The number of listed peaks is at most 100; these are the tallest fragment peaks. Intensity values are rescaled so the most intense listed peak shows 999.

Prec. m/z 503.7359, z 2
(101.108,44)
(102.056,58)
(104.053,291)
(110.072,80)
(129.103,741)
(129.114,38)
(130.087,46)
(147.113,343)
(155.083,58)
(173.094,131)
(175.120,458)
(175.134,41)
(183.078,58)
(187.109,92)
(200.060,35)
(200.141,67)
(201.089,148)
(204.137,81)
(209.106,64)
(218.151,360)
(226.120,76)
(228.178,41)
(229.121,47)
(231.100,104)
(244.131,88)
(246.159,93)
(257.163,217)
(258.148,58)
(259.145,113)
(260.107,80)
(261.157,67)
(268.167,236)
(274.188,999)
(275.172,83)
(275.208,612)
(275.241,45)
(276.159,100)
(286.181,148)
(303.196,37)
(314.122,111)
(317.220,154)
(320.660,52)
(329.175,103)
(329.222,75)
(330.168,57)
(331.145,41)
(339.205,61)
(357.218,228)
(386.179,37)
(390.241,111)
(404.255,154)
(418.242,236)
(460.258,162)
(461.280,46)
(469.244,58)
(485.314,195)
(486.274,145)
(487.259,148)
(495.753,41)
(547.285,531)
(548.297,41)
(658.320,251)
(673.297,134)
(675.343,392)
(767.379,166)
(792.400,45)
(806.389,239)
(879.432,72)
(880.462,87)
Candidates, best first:
#1 EAMQETAAR 0.99
Modified residues: none
Monoisotopic mass: 1005.4549 Da
Bond coverage: 6 of 8
From protein: Epoxyqueuosine reductase QueH (queH, Q726Q0)
Matched peaks:
a1: 102.06
Imm-M: 104.05
Imm-R: 129.11
a2: 173.09
y1: 175.12
b2-H2O: 183.08
b2: 201.09
int(TAA-H2O): 226.12
int(TAA): 244.13
y2: 246.16
b3-H2O: 314.12
y6-H2O 2+: 329.18
int(AMQ): 331.15
y4: 418.24
y5: 547.29
y6-NH3: 658.32
y6: 675.34
y7: 806.39

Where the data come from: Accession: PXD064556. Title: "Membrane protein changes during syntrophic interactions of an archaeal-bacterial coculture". The study's record names Nitratidesulfovibrio vulgaris str. Hildenborough and Methanococcus maripaludis S2. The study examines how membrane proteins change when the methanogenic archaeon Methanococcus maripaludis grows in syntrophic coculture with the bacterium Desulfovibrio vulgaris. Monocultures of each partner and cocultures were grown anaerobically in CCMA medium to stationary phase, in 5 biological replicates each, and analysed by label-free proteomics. Cleaved with trypsin. MS instrument: Orbitrap Exploris 480 | fragmentation: HCD.